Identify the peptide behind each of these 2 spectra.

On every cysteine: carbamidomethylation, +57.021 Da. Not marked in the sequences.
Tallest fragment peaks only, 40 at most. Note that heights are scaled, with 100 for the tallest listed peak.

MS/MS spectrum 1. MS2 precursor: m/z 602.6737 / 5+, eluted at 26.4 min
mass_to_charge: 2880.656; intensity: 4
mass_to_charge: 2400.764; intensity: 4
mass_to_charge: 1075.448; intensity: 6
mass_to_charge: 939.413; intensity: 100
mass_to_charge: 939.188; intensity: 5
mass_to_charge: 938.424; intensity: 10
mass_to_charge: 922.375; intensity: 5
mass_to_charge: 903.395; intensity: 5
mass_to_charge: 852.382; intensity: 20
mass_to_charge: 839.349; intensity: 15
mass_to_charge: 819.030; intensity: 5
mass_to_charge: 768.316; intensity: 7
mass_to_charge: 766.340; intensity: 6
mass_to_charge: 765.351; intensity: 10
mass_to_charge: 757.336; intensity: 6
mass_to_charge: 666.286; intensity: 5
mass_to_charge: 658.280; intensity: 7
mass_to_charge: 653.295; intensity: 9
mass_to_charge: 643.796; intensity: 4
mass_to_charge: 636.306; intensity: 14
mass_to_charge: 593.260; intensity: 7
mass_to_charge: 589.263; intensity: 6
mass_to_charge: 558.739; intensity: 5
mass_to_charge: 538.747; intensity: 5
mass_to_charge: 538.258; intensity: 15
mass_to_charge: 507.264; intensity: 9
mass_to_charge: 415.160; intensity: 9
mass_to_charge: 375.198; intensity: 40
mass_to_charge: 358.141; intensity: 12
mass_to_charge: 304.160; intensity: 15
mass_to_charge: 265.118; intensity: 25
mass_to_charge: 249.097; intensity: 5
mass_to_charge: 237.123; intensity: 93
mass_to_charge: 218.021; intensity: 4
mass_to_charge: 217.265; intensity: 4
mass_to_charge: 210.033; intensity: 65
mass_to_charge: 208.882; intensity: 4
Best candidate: EVM(ox)GIAQHHDAVSGTEQQHVADDYAER [0.90]
Chemical formula: C124H189N39O47S
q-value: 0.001
Taxon: Dictyostelium discoideum
Residues the ladder does not order: E1-H19, E26-R27
Annotated peaks: 375.198 y3, 839.349 y7, 304.160 y2, 538.258 y4, 358.141 b3-H2O, 938.424 y8, 653.295 y5, 415.160 b4-H2O, 593.260 y10-H2O^2, 768.316 y6, 766.340 b15-H2O^2, 558.739 b10-H2O^2, 643.796 b12-H2O^2
Likely co-fragmented peptide: TYSSEEFNAR, 2+, precursor 602.27. Ions: 265.118 b2, 507.264 y4, 636.306 y5, 765.351 y6, 852.382 y7, 939.413 y8

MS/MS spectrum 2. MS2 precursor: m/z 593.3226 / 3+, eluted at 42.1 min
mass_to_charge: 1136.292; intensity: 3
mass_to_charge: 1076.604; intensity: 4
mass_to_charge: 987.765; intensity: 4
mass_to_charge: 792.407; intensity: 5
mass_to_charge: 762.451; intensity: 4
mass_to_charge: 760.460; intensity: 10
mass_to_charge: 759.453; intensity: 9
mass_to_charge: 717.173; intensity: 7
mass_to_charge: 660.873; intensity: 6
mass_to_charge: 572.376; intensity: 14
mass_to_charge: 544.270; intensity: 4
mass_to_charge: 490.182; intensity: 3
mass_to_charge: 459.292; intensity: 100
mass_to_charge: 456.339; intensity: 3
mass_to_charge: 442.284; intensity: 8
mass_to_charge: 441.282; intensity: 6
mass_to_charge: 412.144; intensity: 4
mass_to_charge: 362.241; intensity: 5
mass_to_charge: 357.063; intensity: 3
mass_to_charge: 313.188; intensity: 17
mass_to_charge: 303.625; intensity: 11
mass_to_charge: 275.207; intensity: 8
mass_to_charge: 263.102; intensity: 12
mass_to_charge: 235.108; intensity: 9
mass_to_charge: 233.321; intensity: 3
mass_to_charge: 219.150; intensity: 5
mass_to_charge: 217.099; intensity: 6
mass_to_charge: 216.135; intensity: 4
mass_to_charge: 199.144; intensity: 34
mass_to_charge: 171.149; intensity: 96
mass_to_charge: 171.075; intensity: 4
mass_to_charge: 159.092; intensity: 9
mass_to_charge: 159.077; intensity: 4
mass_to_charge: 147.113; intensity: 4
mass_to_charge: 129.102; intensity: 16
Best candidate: VVFDTGSSNLWIPSKK [0.90]
Chemical formula: C82H128N20O24
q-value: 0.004
Taxon: Dictyostelium discoideum
Residues the ladder does not order: F3-W11
Annotated peaks: 459.292 y4, 171.149 a2, 199.144 b2, 313.188 int(PSK), 129.102 y1-H2O, 572.376 y5, 263.102 int(FD), 235.108 int(FD-CO), 159.092 W immonium, 275.207 y2, 441.282 y4-H2O, 362.241 y3, 147.113 y1, 159.077 int(TG), 216.135 int(SK)

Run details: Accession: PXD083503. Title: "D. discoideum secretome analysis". The sample is from Dictyostelium discoideum. Cells starved 6 h at 50 million cells/mL in phosphate buffer-sorbitol with CaCl2; supernatant cleared by successive centrifugations and 0.22 µm filtration; proteins identified by ESI-LC-MS/MS on a Q Exactive. Recorded for this sample: material: culture supernatant (secretome); treatment: starvation; time: 6 h; medium: phosphate buffer-sorbitol with 100 µM CaCl2. Proteins were digested with trypsin. Data were collected on Q Exactive.